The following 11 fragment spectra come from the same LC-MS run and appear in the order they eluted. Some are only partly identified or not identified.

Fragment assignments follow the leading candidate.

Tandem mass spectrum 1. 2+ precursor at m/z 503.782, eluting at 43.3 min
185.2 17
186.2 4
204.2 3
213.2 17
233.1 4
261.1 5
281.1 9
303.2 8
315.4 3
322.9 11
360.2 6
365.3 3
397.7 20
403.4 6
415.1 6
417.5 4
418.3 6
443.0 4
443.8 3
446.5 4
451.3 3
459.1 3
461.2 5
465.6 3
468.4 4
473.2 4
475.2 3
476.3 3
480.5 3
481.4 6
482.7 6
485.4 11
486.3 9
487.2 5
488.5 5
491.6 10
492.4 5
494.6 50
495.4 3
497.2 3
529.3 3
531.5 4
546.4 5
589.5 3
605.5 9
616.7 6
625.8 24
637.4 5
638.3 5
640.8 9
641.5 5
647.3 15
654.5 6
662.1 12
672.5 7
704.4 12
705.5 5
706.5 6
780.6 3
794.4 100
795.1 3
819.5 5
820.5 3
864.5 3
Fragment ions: none
ID: not identified

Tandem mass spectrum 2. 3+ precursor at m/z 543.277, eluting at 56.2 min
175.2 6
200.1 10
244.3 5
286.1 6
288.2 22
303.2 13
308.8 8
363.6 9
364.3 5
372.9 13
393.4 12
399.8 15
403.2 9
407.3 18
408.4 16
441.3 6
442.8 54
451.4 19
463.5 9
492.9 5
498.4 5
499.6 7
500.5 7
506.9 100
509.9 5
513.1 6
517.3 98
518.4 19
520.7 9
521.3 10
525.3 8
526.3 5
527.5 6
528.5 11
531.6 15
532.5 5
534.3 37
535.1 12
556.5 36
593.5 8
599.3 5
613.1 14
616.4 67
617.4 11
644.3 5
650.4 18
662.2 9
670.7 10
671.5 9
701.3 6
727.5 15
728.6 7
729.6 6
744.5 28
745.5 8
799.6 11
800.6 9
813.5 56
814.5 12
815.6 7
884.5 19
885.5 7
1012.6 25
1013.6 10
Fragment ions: 175.2 y1 | 288.2 y2 | 403.2 y3 | 517.3 y4 | 616.4 y5 | 308.8 y5^2+ | 744.5 y6 | 372.9 y6^2+ | 593.5 b5 | 650.4 b6 | 813.5 b7 | 407.3 b7^2+ | 884.5 b8 | 442.8 b8^2+ | 1012.6 b9 | 506.9 b9^2+ | 556.5 b10^2+ | 670.7 b12^2+ | 727.5 b13^2+ | 599.3 y5-NH3 | 617.4 y5 isotope | 745.5 y6 isotope | 814.5 b7 isotope | 885.5 b8 isotope | 1013.6 b9 isotope
ID: AVH[Carbamidomethyl]DLGYAQVNDIR, tentative, 40% or [Carbamidomethyl]-AVHDLGYAQVNDIR, speculative, 15% or AVHD[Carbamidomethyl]LGYAQVNDIR, speculative, 10%
Positional isomers that this scan does not fully resolve.

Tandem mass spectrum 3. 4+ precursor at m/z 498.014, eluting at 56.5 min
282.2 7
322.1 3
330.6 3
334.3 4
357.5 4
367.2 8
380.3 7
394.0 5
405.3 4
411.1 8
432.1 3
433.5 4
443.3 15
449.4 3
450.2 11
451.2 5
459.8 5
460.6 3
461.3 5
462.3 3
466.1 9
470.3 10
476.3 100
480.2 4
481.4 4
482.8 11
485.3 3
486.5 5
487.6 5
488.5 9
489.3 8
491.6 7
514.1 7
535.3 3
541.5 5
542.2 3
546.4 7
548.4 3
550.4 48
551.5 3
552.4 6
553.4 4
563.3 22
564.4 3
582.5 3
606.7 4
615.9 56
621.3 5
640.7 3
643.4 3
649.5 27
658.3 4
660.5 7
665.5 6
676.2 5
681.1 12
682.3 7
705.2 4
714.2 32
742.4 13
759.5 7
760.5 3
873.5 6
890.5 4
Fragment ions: 461.3 y4 | 548.4 y5 | 550.4 y10^2+ | 615.9 y11^2+ | 411.1 y11^3+ | 714.2 y13^2+ | 476.3 y13^3+ | 450.2 b4 | 563.3 b5 | 660.5 b6 | 759.5 b7 | 890.5 b8 | 742.4 b7-NH3 | 443.3 y8^2+ or y4-H2O | 564.4 b5 isotope | 760.5 b7 isotope
ID: [Delta:H(2)C(2)]-QGTHLPVMVDVTHSTGRK, fair, 80%

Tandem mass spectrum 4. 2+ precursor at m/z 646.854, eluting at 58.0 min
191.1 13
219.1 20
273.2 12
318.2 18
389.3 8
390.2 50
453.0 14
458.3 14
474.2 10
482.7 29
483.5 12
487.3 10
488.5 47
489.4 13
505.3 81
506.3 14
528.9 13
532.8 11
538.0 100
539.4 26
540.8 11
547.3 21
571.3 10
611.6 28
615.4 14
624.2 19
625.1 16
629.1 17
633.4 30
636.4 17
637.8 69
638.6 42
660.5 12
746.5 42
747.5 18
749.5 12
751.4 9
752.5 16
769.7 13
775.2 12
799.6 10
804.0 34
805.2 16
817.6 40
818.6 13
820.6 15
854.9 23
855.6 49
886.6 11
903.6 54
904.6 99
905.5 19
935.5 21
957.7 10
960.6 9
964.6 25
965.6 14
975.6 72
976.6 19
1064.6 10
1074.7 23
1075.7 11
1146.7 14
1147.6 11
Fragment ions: 390.2 y3 | 505.3 y4 | 633.4 y5 | 746.5 y6 | 817.6 y7 | 904.6 y8 | 453.0 y8^2+ | 975.6 y9 | 488.5 y9^2+ | 1074.7 y10 | 538.0 y10^2+ | 611.6 y11^2+ | 219.1 b2 | 318.2 b3 | 389.3 b4 | 547.3 b6 | 660.5 b7 | 903.6 b9 | 960.6 b10 | 1146.7 b11 | 487.3 y4-H2O | 615.4 y5-H2O | 458.3 b5-H2O | 191.1 a2 | 886.6 b9-NH3 or y8-H2O | 637.8 precursor-H2O^2+ | 506.3 y4 isotope | 747.5 y6 isotope | 818.6 y7 isotope | 905.5 y8 isotope | 976.6 y9 isotope | 1075.7 y10 isotope | 1147.6 b11 isotope
ID: AFVASAIKN[Deamidated]GWK, firm, 99%
Modified residues: deamidation on N9

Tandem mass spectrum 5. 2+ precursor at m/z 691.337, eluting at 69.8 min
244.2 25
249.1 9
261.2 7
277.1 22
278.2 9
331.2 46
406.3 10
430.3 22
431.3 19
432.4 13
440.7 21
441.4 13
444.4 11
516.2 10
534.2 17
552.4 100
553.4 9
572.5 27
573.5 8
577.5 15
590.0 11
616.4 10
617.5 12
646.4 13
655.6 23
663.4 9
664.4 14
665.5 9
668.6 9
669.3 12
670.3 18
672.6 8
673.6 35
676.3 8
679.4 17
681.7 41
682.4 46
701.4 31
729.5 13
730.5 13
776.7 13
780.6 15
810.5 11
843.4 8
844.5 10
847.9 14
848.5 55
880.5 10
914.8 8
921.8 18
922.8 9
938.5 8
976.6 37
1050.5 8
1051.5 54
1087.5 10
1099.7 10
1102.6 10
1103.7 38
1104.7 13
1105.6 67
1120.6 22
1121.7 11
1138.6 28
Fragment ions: 244.2 y2 | 331.2 y3 | 444.4 y4 | 572.5 y5 | 701.4 y6 | 848.5 y7 | 976.6 y8 | 1105.6 y9 | 277.1 b2 | 406.3 b3 | 534.2 b4 | 810.5 b6 | 938.5 b7 | 1051.5 b8 | 1138.6 b9 | 516.2 b4-H2O | 663.4 b5-H2O | 1120.6 b9-H2O | 249.1 a2 | 682.4 precursor-H2O^2+ | 573.5 y5 isotope | 1121.7 b9-H2O isotope
ID: FEEQFQ[Deamidated]QLSPK, good, 90% or FEEQFQQ[Deamidated]LSPK, speculative, 10%
Positional isomers that this scan does not fully resolve.
Modified residues: deamidation on Q6

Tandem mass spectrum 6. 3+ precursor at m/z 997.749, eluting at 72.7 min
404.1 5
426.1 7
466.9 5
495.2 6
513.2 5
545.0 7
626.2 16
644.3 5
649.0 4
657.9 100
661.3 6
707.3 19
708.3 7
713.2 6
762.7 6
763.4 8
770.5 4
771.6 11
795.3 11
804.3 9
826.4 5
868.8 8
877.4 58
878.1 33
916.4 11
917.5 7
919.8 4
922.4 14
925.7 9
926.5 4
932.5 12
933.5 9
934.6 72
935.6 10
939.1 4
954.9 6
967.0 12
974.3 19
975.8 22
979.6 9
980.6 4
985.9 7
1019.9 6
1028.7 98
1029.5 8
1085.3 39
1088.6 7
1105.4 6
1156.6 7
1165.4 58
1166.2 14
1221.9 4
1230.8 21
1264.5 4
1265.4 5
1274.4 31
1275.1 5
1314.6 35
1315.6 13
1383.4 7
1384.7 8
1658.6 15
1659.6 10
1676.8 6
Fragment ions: 795.3 y7 | 932.5 y8 | 466.9 y8^2+ | 1088.6 y10 | 545.0 y10^2+ | 1314.6 y12 | 657.9 y12^2+ | 707.3 y13^2+ | 771.6 y14^2+ | 877.4 y16^2+ | 934.6 y17^2+ | 1028.7 y19^2+ | 1085.3 y20^2+ | 1165.4 y21^2+ | 1230.8 y22^2+ | 1274.4 y23^2+ | 922.4 y25^3+ | 1676.8 b15 | 925.7 y17-H2O^2+ | 426.1 b4-H2O | 513.2 b5-H2O | 644.3 b6-H2O | 804.3 b7-H2O | 974.3 b9-H2O | 1105.4 b10-H2O | 1658.6 b15-H2O | 916.4 y25-H2O^3+ or y25-NH3^3+ | 933.5 y8 isotope | 1315.6 y12 isotope | 1659.6 b15-H2O isotope
ID: EPGC[Carbamidomethyl]SMC[Carbamidomethyl]LGMNPDQVPEGVHC[Carbamidomethyl]ASTSNR via the M+1 peak, good, 90% or EPGC[Carbamidomethyl]SMC[Carbamidomethyl]LGMN[Deamidated]PDQVPEGVHC[Carbamidomethyl]ASTSNR, speculative, 5%
A deamidated peptide is hard to tell from a heavier isotope of the unmodified one.
Modified residues: carbamidomethylation on C4, carbamidomethylation on C7 and carbamidomethylation on C21

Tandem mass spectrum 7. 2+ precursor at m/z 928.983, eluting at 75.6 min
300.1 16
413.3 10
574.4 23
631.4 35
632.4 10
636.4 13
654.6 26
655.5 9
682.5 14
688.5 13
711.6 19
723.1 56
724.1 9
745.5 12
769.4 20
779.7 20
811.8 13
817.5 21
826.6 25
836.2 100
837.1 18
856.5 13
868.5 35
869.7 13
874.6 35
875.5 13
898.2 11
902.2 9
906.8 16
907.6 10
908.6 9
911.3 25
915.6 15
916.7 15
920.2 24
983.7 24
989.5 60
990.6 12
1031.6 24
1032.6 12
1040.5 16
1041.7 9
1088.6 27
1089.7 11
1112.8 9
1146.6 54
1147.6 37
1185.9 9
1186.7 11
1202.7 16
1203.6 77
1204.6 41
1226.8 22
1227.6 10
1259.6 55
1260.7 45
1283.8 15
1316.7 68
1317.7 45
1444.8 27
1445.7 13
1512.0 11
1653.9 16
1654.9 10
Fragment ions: none
ID: no peptide assigned

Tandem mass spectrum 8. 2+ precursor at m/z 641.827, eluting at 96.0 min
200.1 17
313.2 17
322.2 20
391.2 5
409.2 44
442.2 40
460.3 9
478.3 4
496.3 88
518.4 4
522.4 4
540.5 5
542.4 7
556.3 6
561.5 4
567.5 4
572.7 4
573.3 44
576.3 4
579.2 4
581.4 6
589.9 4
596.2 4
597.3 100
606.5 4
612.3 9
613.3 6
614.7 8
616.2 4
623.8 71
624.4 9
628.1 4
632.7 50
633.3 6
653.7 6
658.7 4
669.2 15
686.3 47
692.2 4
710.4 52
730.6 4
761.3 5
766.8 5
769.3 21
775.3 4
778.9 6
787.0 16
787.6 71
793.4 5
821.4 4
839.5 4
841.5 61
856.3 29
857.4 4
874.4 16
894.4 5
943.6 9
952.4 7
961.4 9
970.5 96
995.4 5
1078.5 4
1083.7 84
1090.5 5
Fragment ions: 322.2 y2 | 409.2 y3 | 496.3 y4 | 597.3 y5 | 710.4 y6 | 841.5 y7 | 970.5 y8 | 1083.7 y9 | 542.4 y9^2+ | 200.1 b2 | 313.2 b3 | 442.2 b4 | 573.3 b5 | 686.3 b6 | 874.4 b8 | 961.4 b9 | 391.2 y3-H2O | 478.3 y4-H2O | 579.2 y5-H2O | 952.4 y8-H2O | 769.3 b7-H2O | 856.3 b8-H2O | 943.6 b9-H2O | 1090.5 b10-H2O | 632.7 precursor-H2O^2+ | 857.4 b8-H2O isotope
ID: [Carbamidomethyl]-AAIEMLTSSFR, fair, 75%

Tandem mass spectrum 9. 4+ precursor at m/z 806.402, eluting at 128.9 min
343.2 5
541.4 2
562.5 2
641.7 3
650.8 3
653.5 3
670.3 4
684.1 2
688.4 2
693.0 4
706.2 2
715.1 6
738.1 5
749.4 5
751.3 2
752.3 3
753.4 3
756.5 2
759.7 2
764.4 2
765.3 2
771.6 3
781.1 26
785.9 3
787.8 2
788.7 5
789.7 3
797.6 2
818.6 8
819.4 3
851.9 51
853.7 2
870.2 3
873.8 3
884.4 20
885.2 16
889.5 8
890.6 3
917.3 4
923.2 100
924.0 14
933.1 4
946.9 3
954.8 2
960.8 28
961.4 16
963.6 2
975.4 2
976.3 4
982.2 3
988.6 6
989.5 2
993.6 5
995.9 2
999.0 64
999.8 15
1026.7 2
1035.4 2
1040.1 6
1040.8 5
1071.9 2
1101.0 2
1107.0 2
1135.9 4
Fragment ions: 946.9 y17^2+ | 975.4 y18^2+ | 781.1 y21^3+ | 818.6 y22^3+ | 851.9 y23^3+ | 884.4 y24^3+ | 923.2 y25^3+ | 960.8 y26^3+ | 343.2 b3 | 670.3 b6 | 751.3 b7-H2O | 752.3 b7-NH3
ID: DLNIDVVLEC[Carbamidomethyl]TGFYTDKDKAQAHIEAGAK via the M+1 peak, firm, 99%
Modified residues: carbamidomethylation on C10

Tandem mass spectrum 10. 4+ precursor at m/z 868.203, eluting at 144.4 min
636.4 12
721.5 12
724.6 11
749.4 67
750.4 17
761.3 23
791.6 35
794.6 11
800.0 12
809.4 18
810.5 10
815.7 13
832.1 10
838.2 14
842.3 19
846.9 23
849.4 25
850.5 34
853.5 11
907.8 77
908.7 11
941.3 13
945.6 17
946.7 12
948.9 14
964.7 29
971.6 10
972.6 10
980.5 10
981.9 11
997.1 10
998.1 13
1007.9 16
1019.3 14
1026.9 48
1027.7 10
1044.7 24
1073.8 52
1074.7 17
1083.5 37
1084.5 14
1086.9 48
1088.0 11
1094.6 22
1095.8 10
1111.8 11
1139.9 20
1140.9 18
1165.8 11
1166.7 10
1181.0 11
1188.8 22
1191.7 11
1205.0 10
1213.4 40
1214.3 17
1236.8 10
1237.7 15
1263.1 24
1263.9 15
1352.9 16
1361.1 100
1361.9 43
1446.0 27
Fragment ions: 1073.8 y9 | 1188.8 y10 | 791.6 y13^2+ | 1083.5 y18^2+ | 1361.1 y23^2+ | 636.4 b6 | 749.4 b7 | 1044.7 b10 | 1191.7 b11 | 1026.9 y17^2+ or b10-H2O | 750.4 b7 isotope | 1074.7 y9 isotope
ID: HINDVGIPVVFIIN[Deamidated]QIDKHQDDELSFSTFK, speculative, 35% or HINDVGIPVVFIINQIDKHQ[Deamidated]DDELSFSTFK, speculative, 25% or HINDVGIPVVFIINQIDKHQDDELSFSTFK via the M+1 peak, speculative, 20% or HINDVGIPVVFIINQ[Deamidated]IDKHQDDELSFSTFK, speculative, 10%
A deamidated peptide is hard to tell from a heavier isotope of the unmodified one.

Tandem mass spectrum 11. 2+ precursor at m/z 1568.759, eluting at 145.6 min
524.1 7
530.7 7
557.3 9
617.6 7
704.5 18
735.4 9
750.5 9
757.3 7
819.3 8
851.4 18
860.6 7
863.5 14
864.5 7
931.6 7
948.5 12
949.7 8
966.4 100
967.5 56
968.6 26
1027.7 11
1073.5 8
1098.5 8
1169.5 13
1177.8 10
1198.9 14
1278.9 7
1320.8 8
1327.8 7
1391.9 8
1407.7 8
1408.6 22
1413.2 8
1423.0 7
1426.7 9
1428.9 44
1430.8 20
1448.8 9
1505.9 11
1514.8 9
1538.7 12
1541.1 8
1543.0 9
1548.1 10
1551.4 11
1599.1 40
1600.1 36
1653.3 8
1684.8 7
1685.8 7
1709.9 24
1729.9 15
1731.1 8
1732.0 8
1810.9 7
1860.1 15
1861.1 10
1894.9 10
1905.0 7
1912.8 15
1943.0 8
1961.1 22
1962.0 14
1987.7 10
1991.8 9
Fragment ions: 735.4 y7 | 863.5 y8 | 1198.9 y11 | 1327.8 y12 | 1428.9 y13 | 1599.1 y15 | 1729.9 y16 | 557.3 b5 | 704.5 b6 | 851.4 b7 | 966.4 b8 | 1177.8 b10 | 1278.9 b11 | 1407.7 b12 | 1538.7 b13 | 1943.0 y18-NH3 | 948.5 b8-H2O | 864.5 y8 isotope | 949.7 b8-H2O isotope | 967.5 b8 isotope | 1600.1 y15 isotope | 1731.1 y16 isotope
ID: [Carbamidomethyl]-GKENAFFDPNTEMGLTETAYQFTAGVLK, speculative, 25% or GK[Carbamidomethyl]ENAFFDPNTEMGLTETAYQFTAGVLK, speculative, 10%
Positional isomers that this scan does not fully resolve.

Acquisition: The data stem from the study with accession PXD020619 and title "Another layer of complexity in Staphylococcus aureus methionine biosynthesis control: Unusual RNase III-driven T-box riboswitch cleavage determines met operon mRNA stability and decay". Sample origin: Staphylococcus aureus subsp. aureus str. Newman. The sample: strain: Newman; material: cells; medium: chemically defined medium without methionine; treatment: methionine addition after methionine deprivation; dose: 10 mM methionine; time: 240 min after methionine addition; method: Orbitrap Elite, label-free. Proteins were subjected to digestion with trypsin. How were the ions fragmented? By CID. Expect fragment mass errors of up to 0.5 m/z.